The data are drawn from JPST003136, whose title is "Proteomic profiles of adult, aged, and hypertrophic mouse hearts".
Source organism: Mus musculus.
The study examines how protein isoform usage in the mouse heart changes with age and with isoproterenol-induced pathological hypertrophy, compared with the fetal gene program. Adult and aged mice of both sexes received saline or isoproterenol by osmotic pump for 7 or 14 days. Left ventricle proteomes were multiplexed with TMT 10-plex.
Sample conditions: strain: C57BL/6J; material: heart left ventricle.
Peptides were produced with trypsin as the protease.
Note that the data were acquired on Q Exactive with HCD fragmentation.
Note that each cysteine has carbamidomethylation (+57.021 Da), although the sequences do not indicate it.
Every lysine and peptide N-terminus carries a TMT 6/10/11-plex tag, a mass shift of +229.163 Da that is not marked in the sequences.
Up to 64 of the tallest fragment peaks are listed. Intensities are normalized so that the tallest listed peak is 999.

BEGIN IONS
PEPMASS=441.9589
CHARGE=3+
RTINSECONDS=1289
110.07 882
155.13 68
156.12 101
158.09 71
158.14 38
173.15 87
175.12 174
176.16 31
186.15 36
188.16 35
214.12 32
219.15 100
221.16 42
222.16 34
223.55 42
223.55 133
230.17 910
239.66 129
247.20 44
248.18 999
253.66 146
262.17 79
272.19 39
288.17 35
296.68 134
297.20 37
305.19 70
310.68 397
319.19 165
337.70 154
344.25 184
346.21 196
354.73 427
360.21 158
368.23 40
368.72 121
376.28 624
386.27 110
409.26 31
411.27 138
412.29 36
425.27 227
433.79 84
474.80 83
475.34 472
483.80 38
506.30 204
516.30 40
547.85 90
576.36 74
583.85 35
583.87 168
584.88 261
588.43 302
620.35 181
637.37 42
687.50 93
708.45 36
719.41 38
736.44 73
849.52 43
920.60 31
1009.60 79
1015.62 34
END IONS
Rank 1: RHNVLVK, 99%
Calculated monoisotopic mass: 1322.8552 Da | Mass error: -0.3 ppm | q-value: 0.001 | Protein match: Junctophilin-2 (Jph2, Q9ET78) | Species: Mus musculus | Measured neutral mass: 1322.855 Da | Cleavage: one end was not made by the enzyme | Residues whose order the peaks leave open: none
Matched peaks:
m/z 376.28: y1
m/z 475.34: y2
m/z 588.43: y3
m/z 687.50: y4
m/z 344.25: y4++
m/z 386.27: b1
m/z 262.17: b2++
m/z 637.37: b3
m/z 319.19: b3++
m/z 736.44: b4
m/z 368.72: b4++
m/z 849.52: b5
m/z 425.27: b5++
m/z 474.80: b6++
m/z 506.30: b2-NH3
m/z 253.66: b2-NH3++
m/z 620.35: b3-NH3
m/z 310.68: b3-NH3++
m/z 719.41: b4-NH3
m/z 360.21: b4-NH3++
m/z 708.45: a4
m/z 214.12: internal NV
m/z 110.07: Imm-H
m/z 230.17: tag ion